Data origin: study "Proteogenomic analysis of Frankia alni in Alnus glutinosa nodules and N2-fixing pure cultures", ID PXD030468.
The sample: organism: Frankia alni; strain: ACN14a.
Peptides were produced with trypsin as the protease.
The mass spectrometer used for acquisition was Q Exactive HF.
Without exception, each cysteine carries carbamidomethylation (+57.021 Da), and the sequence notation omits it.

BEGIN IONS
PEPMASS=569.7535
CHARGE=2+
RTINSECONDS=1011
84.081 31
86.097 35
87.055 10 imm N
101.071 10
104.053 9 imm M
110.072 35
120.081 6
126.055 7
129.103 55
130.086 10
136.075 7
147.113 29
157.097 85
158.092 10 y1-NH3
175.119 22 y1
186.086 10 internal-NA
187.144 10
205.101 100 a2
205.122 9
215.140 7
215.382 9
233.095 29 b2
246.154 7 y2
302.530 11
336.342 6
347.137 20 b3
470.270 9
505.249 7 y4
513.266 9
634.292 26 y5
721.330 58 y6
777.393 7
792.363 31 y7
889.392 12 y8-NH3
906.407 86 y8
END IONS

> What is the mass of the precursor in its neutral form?
Applying (m/z − 1.00728) × 2 yields 1137.492 Da.

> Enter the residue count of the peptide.
Residue count: 10.

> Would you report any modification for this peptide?
No modification to report.

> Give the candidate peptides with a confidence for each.
  TMNASECVAR 0.99

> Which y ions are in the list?
y1, y2, y4, y5, y6, y7 and y8.

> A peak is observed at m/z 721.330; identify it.
For m/z 721.330, the assignment is y6: the last 6 residues (SECVAR), charge 1+.

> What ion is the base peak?
m/z 205.101 represents a2, namely the first 2 residues (TM), charge 1+, minus CO.